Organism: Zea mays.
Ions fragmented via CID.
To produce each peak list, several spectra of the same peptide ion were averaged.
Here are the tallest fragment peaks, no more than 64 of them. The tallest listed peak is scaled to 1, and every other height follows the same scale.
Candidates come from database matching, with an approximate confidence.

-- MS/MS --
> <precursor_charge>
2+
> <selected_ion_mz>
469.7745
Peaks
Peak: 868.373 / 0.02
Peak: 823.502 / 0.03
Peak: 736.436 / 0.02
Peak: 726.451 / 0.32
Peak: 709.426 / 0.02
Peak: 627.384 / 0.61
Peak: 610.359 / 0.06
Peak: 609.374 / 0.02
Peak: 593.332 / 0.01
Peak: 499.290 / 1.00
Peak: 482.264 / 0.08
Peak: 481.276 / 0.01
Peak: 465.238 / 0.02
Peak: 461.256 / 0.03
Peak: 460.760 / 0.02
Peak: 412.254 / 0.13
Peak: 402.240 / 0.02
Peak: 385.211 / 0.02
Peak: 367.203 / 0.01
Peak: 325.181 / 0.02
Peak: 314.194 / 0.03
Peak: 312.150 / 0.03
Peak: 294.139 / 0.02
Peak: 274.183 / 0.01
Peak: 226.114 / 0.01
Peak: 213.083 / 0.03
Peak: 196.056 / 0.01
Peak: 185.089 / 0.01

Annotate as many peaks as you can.
499.290 -> y4, 627.384 -> y5, 726.451 -> y6, 412.254 -> y7²⁺, 482.264 -> y4-NH3, 610.359 -> y5-NH3, 312.150 -> b3, 823.502 -> y7, 314.194 -> y5²⁺, 461.256 -> p-NH3²⁺, 213.083 -> b2, 709.426 -> y6-NH3, 402.240 -> y3, 294.139 -> b3-H2O, 460.760 -> p-H2O²⁺, 325.181 -> internal PQV, 385.211 -> y3-NH3, 274.183 -> y2, 226.114 -> internal PQ, 481.276 -> y4-H2O, 185.089 -> a2

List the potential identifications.
  DPVKPQVR (prob. 0.99)